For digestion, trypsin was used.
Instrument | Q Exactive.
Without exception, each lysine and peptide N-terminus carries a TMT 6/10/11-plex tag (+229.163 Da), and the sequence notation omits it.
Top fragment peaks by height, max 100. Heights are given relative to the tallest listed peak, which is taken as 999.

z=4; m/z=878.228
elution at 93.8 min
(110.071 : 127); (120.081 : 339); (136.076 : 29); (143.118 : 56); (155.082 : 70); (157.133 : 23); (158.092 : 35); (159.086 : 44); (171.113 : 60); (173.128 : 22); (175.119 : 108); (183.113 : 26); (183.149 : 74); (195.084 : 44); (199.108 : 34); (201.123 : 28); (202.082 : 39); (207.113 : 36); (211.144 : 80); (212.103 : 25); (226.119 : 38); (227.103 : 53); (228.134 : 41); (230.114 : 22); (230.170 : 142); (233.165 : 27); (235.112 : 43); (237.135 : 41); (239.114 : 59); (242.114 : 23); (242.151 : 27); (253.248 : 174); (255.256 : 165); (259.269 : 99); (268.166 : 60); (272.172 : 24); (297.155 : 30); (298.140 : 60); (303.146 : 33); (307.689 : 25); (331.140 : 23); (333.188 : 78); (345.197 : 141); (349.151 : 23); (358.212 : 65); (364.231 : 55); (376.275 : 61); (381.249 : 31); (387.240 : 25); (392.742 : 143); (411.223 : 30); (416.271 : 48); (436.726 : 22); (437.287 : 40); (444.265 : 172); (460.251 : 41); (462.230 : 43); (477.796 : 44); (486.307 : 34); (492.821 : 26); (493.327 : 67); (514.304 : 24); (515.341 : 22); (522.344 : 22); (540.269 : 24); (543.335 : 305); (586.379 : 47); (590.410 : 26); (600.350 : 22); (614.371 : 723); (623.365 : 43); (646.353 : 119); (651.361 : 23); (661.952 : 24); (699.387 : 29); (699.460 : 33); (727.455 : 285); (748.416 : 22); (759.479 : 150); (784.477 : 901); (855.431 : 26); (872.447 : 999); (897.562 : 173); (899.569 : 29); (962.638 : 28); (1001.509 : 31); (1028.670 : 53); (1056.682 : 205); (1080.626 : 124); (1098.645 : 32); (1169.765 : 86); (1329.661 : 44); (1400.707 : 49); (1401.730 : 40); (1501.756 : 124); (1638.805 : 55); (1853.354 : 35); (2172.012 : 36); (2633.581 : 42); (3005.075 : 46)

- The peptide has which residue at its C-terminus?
  It is arginine (R).

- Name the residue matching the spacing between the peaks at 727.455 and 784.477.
  The observed gap, 57.022, agrees with the residue mass of glycine (G), 57.021.

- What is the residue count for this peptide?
  Peptide length = 32 residues.

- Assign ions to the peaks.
  175.119: y1 +R
333.188: y3 +SA
462.230: y4 +E
646.353: y6 +AI
872.447: y8 +PE
436.726: y8^2
1329.661: y12
1400.707: y13 +A
1501.756: y14 +T
1638.805: y15 +H
345.197: b1 +D
444.265: b2 +V
543.335: b3 +V
614.371: b4 +A
727.455: b5 +I
784.477: b6 +G
897.562: b7 +I
1098.645: b10 +GGS
158.092: y1-NH3
1080.626: b10-H2O
416.271: a2
515.341: a3
586.379: a4
699.460: a5
143.118: internal VA-CO
155.082: internal GP
171.113: internal VA
183.149: internal PL-CO
199.108: internal PE-CO
202.082: internal GGS
211.144: internal PL
212.103: internal QT-H2O
227.103: internal PE
228.134: internal GIG
230.114: internal QT
237.135: internal VH
239.114: internal HT
242.151: internal LQ
268.166: internal LGP
298.140: internal PEA
349.151: internal GGSF
358.212: internal PLF
381.249: internal LGPL
411.223: internal PEAI
540.269: internal PEAIE
110.071: H immonium
120.081: F immonium
230.170: cleaved tag

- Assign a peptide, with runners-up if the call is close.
  DVVAIGIGGSFLGPLFVHTALQTDPEAIESAR
Confidence in the match: very strong, 99%